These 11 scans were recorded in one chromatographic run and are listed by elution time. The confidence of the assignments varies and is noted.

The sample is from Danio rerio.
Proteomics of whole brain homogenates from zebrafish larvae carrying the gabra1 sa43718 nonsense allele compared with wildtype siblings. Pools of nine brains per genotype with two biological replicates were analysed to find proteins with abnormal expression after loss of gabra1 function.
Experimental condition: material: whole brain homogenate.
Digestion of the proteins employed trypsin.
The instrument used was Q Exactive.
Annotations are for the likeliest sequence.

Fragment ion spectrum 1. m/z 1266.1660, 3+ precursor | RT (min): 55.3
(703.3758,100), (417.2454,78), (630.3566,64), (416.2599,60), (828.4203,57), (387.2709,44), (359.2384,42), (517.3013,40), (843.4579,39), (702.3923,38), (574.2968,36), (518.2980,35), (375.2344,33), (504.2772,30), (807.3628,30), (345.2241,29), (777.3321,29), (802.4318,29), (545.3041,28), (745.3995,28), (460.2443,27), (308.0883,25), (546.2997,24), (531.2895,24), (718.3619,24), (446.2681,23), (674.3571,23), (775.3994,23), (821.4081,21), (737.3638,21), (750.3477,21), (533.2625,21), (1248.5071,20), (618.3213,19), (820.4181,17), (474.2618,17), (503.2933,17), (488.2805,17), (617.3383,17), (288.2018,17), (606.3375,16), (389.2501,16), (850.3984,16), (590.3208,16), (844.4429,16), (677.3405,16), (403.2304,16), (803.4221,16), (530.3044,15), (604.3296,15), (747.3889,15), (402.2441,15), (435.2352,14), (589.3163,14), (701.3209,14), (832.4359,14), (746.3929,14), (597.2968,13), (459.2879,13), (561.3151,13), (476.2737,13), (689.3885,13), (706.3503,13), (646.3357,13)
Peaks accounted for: 533.2625 (y4)
Leading candidate: GGADC[Carbamidomethyl]AEWLYGSC[Carbamidomethyl]VANNGDC[Carbamidomethyl]GQGM[Oxidation]REGTC[Carbamidomethyl]NEQTR, probability 0.50

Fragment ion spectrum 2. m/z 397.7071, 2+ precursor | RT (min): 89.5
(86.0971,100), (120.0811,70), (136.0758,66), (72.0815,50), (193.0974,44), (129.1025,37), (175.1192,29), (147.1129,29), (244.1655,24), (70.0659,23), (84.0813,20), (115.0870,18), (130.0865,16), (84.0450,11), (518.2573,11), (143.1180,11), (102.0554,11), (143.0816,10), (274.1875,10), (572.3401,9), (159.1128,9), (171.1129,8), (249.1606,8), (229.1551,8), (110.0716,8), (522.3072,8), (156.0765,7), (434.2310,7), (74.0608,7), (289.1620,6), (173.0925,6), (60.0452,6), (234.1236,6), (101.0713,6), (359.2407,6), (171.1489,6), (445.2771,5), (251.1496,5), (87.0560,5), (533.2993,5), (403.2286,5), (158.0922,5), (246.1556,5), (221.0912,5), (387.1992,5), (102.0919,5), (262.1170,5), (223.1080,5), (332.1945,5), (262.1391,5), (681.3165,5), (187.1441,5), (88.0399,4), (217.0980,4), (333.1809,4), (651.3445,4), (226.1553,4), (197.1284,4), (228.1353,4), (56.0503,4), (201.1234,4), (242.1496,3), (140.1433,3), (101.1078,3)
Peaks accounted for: 147.1129 (y1), 262.1391 (y2), 333.1809 (y3), 434.2310 (y4), 533.2993 (y5), 262.1170 (b2), 129.1025 (y1-H2O), 130.0865 (y1-NH3), 234.1236 (a2), 72.0815 (V immonium), 74.0608 (T immonium), 84.0813 (K-NH3 immonium), 87.0560 (N immonium), 88.0399 (D immonium), 101.1078 (K immonium), 120.0811 (F immonium)
Leading candidate: FNVTADK, probability 0.85

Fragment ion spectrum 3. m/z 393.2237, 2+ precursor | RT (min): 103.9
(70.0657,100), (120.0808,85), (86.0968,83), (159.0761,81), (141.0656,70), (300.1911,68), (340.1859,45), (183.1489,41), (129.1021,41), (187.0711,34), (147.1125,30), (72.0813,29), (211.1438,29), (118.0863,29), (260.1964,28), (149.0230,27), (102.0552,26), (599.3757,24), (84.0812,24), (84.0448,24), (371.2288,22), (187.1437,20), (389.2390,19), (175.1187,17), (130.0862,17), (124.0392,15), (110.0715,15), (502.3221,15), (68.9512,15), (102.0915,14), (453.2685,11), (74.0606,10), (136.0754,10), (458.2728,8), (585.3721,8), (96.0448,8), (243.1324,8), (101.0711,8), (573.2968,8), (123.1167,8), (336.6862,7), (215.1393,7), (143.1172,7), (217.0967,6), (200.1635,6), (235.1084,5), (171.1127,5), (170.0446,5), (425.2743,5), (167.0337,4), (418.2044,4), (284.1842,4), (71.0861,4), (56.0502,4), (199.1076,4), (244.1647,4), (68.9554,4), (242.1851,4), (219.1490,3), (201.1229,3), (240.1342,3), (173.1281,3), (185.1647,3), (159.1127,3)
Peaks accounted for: 147.1125 (y1), 260.1964 (y2), 389.2390 (y3), 502.3221 (y4), 599.3757 (y5), 300.1911 (y5++), 187.0711 (b2), 129.1021 (y1-H2O), 130.0862 (y1-NH3), 242.1851 (y2-H2O), 371.2288 (y3-H2O), 159.0761 (a2), 183.1489 (int. PI-CO), 211.1438 (int. PI), 215.1393 (int. IE-CO), 243.1324 (int. IE), 340.1859 (int. EPI), 453.2685 (int. PIEL), 70.0657 (P immonium), 84.0448 (E-H2O immonium), 84.0812 (K-NH3 immonium), 86.0968 (L/I immonium), 102.0552 (E immonium)
Leading candidate: GEPIELK, probability 0.85

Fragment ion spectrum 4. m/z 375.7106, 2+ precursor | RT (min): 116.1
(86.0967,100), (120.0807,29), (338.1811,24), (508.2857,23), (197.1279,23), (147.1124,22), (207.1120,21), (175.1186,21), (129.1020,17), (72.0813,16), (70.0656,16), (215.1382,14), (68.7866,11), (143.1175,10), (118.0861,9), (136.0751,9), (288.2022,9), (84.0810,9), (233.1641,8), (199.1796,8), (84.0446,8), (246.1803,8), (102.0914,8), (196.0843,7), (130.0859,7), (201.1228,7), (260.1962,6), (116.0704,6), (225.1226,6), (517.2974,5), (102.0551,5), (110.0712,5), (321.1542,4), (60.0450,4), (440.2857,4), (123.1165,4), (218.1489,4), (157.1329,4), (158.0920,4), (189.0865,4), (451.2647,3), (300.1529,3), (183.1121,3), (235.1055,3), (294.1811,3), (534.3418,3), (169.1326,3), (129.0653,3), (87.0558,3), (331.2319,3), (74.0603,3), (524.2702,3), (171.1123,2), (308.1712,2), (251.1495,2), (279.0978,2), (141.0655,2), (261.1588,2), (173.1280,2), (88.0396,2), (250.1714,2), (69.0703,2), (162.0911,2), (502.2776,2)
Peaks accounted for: 147.1124 (y1), 294.1811 (y2), 508.2857 (y4), 129.1020 (y1-H2O), 130.0859 (y1-NH3), 72.0813 (V immonium), 84.0810 (K-NH3 immonium), 88.0396 (D immonium), 120.0807 (F immonium)
Leading candidate: KGGDVFK, probability 0.25

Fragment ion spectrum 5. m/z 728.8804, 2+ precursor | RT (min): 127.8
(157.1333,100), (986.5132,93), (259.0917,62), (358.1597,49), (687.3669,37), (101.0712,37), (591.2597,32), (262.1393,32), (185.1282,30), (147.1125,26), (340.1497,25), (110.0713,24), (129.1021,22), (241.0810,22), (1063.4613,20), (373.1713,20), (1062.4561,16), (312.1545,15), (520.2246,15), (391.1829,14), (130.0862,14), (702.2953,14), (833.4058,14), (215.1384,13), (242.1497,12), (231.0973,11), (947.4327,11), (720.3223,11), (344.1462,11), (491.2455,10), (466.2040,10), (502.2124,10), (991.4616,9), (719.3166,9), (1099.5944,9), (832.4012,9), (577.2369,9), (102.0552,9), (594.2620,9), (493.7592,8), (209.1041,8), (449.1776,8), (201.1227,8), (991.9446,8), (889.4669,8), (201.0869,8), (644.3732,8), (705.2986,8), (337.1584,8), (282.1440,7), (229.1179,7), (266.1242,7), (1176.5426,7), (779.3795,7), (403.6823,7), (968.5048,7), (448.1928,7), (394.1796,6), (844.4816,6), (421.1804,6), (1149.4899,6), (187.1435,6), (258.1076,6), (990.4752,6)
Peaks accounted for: no ion series assigned
Leading candidate: none found
Several fragments fit a peptide of similar m/z: ALQEAHQQTLDDLQAEEDK, charge 3, m/z 728.01; its peaks: 147.1125 (y1), 185.1282 (b2), 262.1393 (y2), 391.1829 (y3), 520.2246 (y4), 591.2597 (y5), 719.3166 (y6), 832.4012 (y7), 947.4327 (y8), 1062.4561 (y9)

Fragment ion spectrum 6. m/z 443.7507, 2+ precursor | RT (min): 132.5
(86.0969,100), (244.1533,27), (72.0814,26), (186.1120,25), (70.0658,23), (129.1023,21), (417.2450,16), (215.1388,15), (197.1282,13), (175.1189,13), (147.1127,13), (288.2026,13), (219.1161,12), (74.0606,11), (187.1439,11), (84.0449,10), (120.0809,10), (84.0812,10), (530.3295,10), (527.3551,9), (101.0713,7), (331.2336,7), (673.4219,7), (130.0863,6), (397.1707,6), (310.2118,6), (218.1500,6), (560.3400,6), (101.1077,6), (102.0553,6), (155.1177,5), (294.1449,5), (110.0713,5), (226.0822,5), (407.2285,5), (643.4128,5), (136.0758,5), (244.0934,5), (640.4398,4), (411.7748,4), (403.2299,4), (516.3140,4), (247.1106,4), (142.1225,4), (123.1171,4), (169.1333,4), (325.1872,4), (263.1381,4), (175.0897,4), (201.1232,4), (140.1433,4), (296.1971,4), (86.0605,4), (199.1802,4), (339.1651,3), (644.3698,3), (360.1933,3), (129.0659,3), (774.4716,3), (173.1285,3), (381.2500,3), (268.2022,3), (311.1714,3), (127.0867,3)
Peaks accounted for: 175.1189 (y1), 288.2026 (y2), 417.2450 (y3), 530.3295 (y4), 643.4128 (y5), 244.0934 (b2), 226.0822 (b2-H2O), 339.1651 (b3-H2O), 102.0553 (a1), 84.0449 (E-H2O immonium), 86.0969 (L/I immonium)
Leading candidate: ENLIEIR, probability 0.50; or QDLIEIR, probability 0.30

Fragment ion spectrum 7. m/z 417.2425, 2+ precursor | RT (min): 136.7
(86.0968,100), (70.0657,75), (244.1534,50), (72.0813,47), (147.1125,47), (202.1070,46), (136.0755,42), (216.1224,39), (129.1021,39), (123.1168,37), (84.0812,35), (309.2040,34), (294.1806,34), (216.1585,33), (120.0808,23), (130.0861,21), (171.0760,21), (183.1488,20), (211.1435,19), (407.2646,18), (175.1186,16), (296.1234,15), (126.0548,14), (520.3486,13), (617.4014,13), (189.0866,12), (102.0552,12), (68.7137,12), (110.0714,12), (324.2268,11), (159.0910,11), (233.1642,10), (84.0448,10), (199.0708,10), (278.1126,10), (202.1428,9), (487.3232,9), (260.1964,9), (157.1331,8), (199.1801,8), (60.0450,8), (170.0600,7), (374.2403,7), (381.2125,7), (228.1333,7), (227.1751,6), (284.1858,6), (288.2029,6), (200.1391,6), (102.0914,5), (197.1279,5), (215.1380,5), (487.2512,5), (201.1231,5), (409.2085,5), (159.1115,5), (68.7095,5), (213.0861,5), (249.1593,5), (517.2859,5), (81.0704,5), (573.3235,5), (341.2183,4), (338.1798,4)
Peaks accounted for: 147.1125 (y1), 294.1806 (y2), 407.2646 (y3), 520.3486 (y4), 617.4014 (y5), 309.2040 (y5++), 129.1021 (y1-H2O), 130.0861 (y1-NH3), 199.0708 (b2-H2O), 296.1234 (b3-H2O), 409.2085 (b4-H2O), 102.0552 (a1), 189.0866 (a2), 324.2268 (int. PLL), 374.2403 (int. LLF), 60.0450 (S immonium), 70.0657 (P immonium), 84.0448 (E-H2O immonium), 84.0812 (K-NH3 immonium), 86.0968 (L/I immonium), 120.0808 (F immonium)
Leading candidate: ESPLLFK, probability 0.90

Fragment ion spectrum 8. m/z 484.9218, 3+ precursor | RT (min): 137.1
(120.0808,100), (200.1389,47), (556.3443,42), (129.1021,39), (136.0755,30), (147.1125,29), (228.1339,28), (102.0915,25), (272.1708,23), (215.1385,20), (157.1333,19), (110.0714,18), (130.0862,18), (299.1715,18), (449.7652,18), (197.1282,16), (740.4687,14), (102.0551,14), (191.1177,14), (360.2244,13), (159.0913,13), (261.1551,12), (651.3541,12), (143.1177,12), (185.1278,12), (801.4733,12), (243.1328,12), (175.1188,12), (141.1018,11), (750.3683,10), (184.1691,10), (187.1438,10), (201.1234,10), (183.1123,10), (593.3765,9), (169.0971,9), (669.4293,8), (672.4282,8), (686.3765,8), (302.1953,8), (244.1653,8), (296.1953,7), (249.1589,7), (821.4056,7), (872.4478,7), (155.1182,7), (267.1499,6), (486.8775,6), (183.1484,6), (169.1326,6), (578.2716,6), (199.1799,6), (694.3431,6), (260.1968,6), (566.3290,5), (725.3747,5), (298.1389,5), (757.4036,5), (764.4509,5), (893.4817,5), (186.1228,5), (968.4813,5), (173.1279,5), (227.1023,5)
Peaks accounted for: 147.1125 (y1), 651.3541 (y5), 893.4817 (y7), 578.2716 (y9++), 185.1278 (b2), 129.1021 (y1-H2O), 130.0862 (y1-NH3), 157.1333 (a2), 102.0551 (E immonium), 136.0755 (Y immonium)
Leading candidate: LALDM[Oxidation]EINAYRK, probability 0.85

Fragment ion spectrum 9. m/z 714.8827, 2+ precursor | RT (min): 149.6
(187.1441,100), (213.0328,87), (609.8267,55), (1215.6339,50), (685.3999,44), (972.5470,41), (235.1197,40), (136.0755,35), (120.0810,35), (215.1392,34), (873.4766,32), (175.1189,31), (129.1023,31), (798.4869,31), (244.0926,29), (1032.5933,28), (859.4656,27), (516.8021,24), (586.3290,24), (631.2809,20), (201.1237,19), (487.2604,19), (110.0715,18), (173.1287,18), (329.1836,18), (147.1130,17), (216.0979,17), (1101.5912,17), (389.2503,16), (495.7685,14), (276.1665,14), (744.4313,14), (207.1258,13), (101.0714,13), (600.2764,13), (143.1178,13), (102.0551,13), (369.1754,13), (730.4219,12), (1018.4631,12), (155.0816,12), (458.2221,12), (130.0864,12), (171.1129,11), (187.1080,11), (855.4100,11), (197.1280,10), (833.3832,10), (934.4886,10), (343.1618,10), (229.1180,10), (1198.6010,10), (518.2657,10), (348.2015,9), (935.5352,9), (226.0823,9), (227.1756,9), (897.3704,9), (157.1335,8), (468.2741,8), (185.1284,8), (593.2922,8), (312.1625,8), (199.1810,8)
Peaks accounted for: 147.1130 (y1), 487.2604 (b4), 586.3290 (b5), 129.1023 (y1-H2O), 130.0864 (y1-NH3), 101.0714 (Q immonium), 102.0551 (E immonium)
Leading candidate: SRKDVLQDPNEK, probability 0.25; or KQRQIAEEEAAR, probability 0.15

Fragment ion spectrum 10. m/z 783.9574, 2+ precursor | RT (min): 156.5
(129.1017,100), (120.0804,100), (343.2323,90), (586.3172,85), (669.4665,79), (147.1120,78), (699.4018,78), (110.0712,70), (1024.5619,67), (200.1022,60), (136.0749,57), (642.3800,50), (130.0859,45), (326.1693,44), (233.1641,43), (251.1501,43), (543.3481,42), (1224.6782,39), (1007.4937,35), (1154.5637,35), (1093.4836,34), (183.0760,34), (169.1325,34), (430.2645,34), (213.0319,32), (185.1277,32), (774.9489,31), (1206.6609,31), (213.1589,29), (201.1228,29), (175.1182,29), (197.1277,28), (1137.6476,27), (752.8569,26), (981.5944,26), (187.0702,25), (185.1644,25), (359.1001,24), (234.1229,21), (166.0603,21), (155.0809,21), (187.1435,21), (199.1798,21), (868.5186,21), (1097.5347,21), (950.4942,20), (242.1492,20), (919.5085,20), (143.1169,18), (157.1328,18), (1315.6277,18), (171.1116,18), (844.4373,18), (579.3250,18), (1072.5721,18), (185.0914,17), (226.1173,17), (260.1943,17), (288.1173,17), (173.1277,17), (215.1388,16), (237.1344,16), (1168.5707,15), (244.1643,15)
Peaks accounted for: 147.1120 (y1), 343.2323 (y3), 430.2645 (y4), 242.1492 (b2), 1137.6476 (b10), 1224.6782 (b11), 129.1017 (y1-H2O), 130.0859 (y1-NH3), 1206.6609 (b11-H2O), 774.9489 (p-H2O++)
Leading candidate: LQKPPQMSKVSPVK, probability 0.60

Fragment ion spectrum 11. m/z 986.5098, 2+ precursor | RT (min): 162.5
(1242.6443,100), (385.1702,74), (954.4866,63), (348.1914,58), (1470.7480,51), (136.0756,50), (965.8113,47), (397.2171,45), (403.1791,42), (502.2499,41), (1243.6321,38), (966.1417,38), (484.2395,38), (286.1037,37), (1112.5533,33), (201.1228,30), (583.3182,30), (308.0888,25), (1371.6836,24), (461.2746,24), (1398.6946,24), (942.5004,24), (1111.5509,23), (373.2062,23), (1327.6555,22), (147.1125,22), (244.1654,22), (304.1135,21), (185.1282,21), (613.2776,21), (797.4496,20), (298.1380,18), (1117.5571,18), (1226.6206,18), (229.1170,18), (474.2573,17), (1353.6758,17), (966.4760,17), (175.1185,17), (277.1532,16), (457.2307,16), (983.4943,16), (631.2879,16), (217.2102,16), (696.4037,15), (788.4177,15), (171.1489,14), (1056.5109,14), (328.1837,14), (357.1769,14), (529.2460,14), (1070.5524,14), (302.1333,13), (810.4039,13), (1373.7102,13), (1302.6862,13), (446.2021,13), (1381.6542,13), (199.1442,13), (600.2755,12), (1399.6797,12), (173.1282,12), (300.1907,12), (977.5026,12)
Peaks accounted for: 175.1185 (y1), 1242.6443 (y10), 1470.7480 (y12), 373.2062 (b4), 502.2499 (b5), 484.2395 (b5-H2O), 977.5026 (p-H2O++)
Leading candidate: SVVSEIDKSLEHM[Oxidation]NVLR, probability 0.15; or IDQQSQDQLKGEKADIR, probability 0.10
Likely co-fragmented peptide: ALYLIATNGTPELQNPEK, charge 2, m/z 986.53; its peaks: 147.1125 (y1), 185.1282 (b2), 348.1914 (b3), 461.2746 (b4), 954.4866 (y8), 1112.5533 (y10)